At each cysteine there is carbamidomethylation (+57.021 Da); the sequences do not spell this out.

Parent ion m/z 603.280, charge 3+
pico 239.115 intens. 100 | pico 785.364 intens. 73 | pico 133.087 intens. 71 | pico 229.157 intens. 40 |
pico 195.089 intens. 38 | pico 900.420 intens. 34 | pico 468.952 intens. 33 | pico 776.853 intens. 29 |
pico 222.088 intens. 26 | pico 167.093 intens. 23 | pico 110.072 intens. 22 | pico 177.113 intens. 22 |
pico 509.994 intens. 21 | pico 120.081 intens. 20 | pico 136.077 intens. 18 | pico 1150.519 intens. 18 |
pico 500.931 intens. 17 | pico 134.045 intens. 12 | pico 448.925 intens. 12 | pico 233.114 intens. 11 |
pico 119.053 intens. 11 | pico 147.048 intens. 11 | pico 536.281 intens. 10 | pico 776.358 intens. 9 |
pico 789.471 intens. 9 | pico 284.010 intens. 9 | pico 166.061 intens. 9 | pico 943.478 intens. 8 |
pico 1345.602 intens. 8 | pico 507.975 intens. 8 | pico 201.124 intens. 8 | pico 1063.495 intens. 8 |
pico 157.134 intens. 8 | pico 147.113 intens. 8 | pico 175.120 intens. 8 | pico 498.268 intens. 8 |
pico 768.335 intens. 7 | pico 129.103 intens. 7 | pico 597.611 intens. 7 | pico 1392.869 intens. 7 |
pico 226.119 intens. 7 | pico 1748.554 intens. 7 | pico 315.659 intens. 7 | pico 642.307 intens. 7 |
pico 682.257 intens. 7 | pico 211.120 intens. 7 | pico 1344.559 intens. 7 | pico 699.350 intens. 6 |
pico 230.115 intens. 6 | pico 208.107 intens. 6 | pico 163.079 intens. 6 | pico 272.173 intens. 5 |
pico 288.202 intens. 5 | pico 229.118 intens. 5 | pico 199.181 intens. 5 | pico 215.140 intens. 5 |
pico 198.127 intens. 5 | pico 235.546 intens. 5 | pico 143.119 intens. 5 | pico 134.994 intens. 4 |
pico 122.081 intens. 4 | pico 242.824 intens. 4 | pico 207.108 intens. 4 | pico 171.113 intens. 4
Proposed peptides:
* THPQGHSYNSYTYPR - 99%
PTMs: none | Formula: C80H110N24O25 | Calculated monoisotopic mass: 1806.8074 Da | Intensity explained: 38% | Cleavages seen: 8 of 14 | Protein match: Serine/threonine-protein kinase PAK 5 (PAK5, Q9P286) | Protein positions: 306-320 | Organism: Homo sapiens | Order not fixed by the main ion series: T1-H2, P3-H6, N9-S10, T12-Y13
Peaks accounted for: y1 +R at 175.12, y2 +P at 272.17, y4 +TY at 536.28, y5 +Y at 699.35, y7 +NS at 900.42, y8 +Y at 1063.50, y9 +S at 1150.52, y13^2 at 785.36, b2 +TH at 239.12, y13-H2O^2 at 776.36, y13-NH3^2 at 776.85, a2 at 211.12, p-NH3^3 at 597.61, imm H at 110.07, imm Y at 136.08

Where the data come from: The sample was prepared from Homo sapiens. The sample was digested using trypsin. Fragmented by HCD.